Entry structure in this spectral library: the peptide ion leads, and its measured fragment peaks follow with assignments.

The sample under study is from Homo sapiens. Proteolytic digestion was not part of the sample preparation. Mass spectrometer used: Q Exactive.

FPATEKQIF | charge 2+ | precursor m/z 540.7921
(120.076, 312)|(129.102, 332)|(132.102, 44)|(136.076, 408)|(141.102, 62)
(145.097, 348)|(166.086, 198) y1|(169.098, 68)|(173.092, 317)|(177.102, 290)
(182.081, 266)|(183.150, 75)|(185.093, 42)|(198.076, 40)|(199.108, 51)
(205.096, 88)|(211.144, 62)|(212.103, 42)|(217.133, 187) a2|(221.128, 51)
(226.119, 65)|(242.187, 43)|(245.128, 156) b2|(269.161, 111)|(279.171, 67) y2
(283.145, 99)|(295.166, 45)|(301.061, 87)|(319.165, 51)|(320.126, 69)
(322.186, 124)|(329.101, 137)|(331.101, 75)|(355.107, 55)|(357.215, 69)
(369.250, 62)|(370.209, 56)|(381.224, 43)|(409.221, 83)|(421.258, 62)
(428.249, 112)|(441.247, 48)|(458.253, 43) b8²⁺|(468.232, 55)|(483.753, 135)
(484.244, 55)|(487.250, 232) TEKQ internal|(522.303, 41)|(523.170, 87)|(527.280, 67) PATEK internal
(535.327, 43) y4|(546.253, 42) b5|(549.315, 73)|(558.286, 94)|(594.330, 39)
(600.334, 77)|(609.327, 185)|(612.372, 63)|(637.332, 143)|(646.367, 1000) y5-H2O
(655.338, 86) PATEKQ internal|(664.360, 39) y5|(671.370, 119)|(672.361, 73)|(674.351, 54) b6
(704.383, 53)|(705.382, 110)|(722.408, 85)|(723.413, 152)|(724.434, 98)
(725.443, 172)|(726.361, 88)|(726.459, 134)|(734.330, 39)|(740.430, 193)
(756.453, 44)|(760.412, 291)|(765.415, 117) y6|(768.424, 279)|(769.313, 44)
(771.387, 39)|(784.425, 99)|(785.445, 99)|(802.411, 128) b7|(803.405, 55)
(832.451, 62)|(836.472, 143)|(837.453, 88)|(838.412, 52)|(867.428, 44)
(868.450, 50)|(869.455, 113)|(875.434, 400)|(887.496, 134) a8|(898.546, 50)
(906.529, 49)|(907.533, 264)|(915.489, 40) b8|(933.502, 291) y8|(966.495, 65)
Assignment confidence: near certain, 99%

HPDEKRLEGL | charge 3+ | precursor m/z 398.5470
(120.080, 58)|(129.055, 95)|(129.102, 46)|(132.102, 162) y1|(138.066, 32)
(143.118, 63)|(147.065, 60)|(155.081, 13)|(166.053, 18)|(166.087, 18)
(168.029, 11)|(169.133, 18)|(173.090, 12)|(175.015, 79)|(185.091, 33) PD-CO internal
(189.123, 116) y2|(207.253, 12)|(213.087, 56) PD internal|(214.152, 17)|(234.134, 49)
(235.119, 125) b2|(254.160, 14)|(255.195, 35)|(262.655, 17)|(286.315, 14)
(287.917, 15)|(288.145, 29)|(289.693, 27)|(305.689, 16)|(316.679, 40)
(332.135, 229) b3-H2O|(332.174, 14)|(334.699, 24)|(350.146, 187) b3|(361.169, 44)
(366.555, 230)|(369.189, 46)|(383.210, 180)|(383.524, 50)|(390.213, 125)
(434.729, 56)|(439.751, 44)|(449.242, 41)|(463.302, 16)|(463.744, 11)
(472.753, 12)|(475.287, 21)|(486.243, 18)|(489.262, 39)|(490.531, 20)
(494.255, 51) b8-H2O²⁺|(496.294, 52)|(503.760, 13)|(508.767, 50)|(514.259, 23)
(520.281, 10)|(532.779, 24)|(541.279, 22)|(569.341, 101) y5-H2O|(570.624, 19)
(587.352, 48) y5|(597.348, 45)|(614.341, 31)|(656.369, 43)|(695.379, 39)
(713.392, 62)|(715.444, 54) y6|(771.397, 26)|(798.483, 103)|(800.427, 26)
(826.476, 206) y7-H2O|(828.421, 56)|(840.458, 30)|(844.493, 421) y7|(868.443, 43)
(869.460, 40)|(897.474, 34)|(925.472, 395)|(943.478, 65)|(959.515, 234) y8
(1005.511, 162) b8|(1010.567, 218)|(1034.541, 145) a9|(1038.557, 166) y9-H2O|(1044.518, 335) b9-H2O
(1056.568, 1000) y9|(1062.522, 527) b9|(1080.540, 123)|(1117.557, 129)|(1135.560, 326)
(1165.569, 295)|(1175.610, 107)|(1177.579, 115)|(1193.623, 375) precursor|(1193.758, 248)
Assignment confidence: near certain, 99%